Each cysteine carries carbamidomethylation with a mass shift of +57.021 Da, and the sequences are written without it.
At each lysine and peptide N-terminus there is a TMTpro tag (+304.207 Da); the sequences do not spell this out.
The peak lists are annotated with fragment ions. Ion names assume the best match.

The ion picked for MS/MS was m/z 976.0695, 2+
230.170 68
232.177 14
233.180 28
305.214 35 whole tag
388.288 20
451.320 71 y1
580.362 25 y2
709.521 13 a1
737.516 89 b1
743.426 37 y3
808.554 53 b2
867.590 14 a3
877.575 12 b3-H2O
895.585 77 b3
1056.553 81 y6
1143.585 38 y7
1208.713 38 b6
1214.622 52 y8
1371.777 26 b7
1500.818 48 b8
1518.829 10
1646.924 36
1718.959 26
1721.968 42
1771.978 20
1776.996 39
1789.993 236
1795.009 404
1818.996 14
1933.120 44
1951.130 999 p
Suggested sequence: KASPSEYEK
Confidence: 99%
PTMs: only the fixed ones; Cleavages seen: 6 of 8; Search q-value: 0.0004; Protein: Myosin-binding protein C, cardiac-type-like (LOC103067958, A0A9F2R9T7); Organism: Python bivittatus; Neutral mass: 1950.124 Da; Residues whose order the peaks leave open: P4-E6

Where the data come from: The sample under study is from Python bivittatus. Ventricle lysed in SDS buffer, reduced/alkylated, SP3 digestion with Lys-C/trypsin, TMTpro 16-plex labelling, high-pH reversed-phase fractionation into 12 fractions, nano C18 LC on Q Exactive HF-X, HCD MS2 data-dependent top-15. Sample conditions: material: heart ventricle tissue; mixed: pooled feeding timepoints (TMT multiplex). Protein cleavage by trypsin. Instrument: Q Exactive HF-X. Where isotope peaks gave a fragment's charge, it was converted to its singly charged m/z.